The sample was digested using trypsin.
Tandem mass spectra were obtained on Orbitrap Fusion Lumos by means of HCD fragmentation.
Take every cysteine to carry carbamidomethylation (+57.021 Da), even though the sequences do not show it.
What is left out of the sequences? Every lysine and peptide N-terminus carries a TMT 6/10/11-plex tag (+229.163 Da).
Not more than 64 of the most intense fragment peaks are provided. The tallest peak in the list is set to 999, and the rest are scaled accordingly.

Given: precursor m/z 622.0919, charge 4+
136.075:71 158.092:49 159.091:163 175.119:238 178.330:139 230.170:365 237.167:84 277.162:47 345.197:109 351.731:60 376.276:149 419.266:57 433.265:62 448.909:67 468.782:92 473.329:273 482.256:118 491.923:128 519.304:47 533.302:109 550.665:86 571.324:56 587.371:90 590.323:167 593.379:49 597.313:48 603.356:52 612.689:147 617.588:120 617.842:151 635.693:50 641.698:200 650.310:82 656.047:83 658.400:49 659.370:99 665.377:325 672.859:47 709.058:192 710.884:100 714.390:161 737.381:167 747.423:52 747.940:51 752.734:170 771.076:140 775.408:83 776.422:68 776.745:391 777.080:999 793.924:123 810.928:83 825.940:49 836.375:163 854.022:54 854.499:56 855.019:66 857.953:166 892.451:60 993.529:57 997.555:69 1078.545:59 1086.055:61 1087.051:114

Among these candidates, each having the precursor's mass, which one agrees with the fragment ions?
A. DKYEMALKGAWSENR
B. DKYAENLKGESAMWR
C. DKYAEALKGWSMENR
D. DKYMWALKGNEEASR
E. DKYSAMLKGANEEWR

It's B: DKYAENLKGESAMWR. Matched b and y fragment ions: 8 for A, 22 for B, 12 for C, 8 for D and 9 for E.

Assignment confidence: 99%
Ions assigned: [(136.075, "imm. Y"), (158.092, "y1-NH3"), (159.091, "imm. W"), (175.119, "y1"), (230.170, "whole tag"), (345.197, "b1"), (351.731, "b2(2+)"), (433.265, "b3(2+)"), (468.782, "b4(2+)"), (533.302, "b5(2+)"), (550.665, "b8(3+)"), (590.323, "b6(2+)"), (597.313, "y8(2+)"), (612.689, "b10(3+)"), (617.588, "precursor-H2O(4+)"), (617.842, "precursor-NH3(4+)"), (641.698, "b11(3+)"), (650.310, "y5"), (665.377, "b12(3+)"), (709.058, "b13(3+)"), (710.884, "y10(2+)"), (714.390, "y14(3+)"), (771.076, "b14(3+)"), (775.408, "y11(2+)"), (810.928, "y12(2+)"), (836.375, "y7"), (892.451, "y13(2+)"), (997.555, "b12(2+)")]